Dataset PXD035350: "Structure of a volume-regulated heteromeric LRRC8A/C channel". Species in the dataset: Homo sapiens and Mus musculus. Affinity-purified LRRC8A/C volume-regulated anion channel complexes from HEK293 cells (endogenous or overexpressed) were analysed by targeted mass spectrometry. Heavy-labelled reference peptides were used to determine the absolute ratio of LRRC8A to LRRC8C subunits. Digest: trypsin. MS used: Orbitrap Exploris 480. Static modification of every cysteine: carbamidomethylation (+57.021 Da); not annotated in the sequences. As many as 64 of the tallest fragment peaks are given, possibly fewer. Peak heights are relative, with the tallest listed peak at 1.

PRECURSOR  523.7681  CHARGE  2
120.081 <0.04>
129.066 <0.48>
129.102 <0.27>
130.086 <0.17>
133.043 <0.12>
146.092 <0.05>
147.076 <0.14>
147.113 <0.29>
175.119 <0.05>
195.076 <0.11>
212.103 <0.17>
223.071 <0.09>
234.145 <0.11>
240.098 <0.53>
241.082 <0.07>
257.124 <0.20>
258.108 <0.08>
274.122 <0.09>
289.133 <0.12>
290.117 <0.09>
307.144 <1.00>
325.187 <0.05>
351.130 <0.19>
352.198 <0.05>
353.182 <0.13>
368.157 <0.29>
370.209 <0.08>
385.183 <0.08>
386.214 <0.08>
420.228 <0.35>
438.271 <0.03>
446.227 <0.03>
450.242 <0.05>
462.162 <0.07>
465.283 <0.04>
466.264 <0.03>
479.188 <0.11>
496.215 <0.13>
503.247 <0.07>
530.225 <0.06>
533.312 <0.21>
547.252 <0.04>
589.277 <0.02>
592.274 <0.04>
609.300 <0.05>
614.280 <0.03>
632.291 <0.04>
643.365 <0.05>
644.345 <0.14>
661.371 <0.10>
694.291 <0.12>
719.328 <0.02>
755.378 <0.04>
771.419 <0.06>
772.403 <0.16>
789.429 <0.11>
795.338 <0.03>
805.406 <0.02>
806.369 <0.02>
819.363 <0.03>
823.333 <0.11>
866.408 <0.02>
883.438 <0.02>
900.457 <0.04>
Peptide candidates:
- EQQQLICK | 99%
Modifications: only the fixed ones
Molecular formula: C43H75N13O15S
Theoretical neutral mass: 1045.5226 Da
Error: -0.9 ppm
Explained intensity: 62%
Cleavages seen: 6 of 7
Neutral mass: 1045.522 Da
Residues whose order the peaks leave open: E1-Q2
Identified fragments: 307.144 y2; 240.098 b2-H2O; 420.228 y3; 368.157 b3-H2O; 147.113 y1; 129.102 y1-H2O; 533.312 y4; 257.124 internal QQ; 130.086 y1-NH3; 772.403 y6-NH3; 644.345 y5-NH3; 496.215 b4-H2O; 133.043 immonium C(cam); 289.133 y2-H2O; 789.429 y6; 661.371 y5; 290.117 y2-NH3; 274.122 internal IC; 258.108 b2; 385.183 internal QQQ; 370.209 internal QQL; 241.082 b2-NH3; 609.300 b5-H2O; 900.457 y7-NH3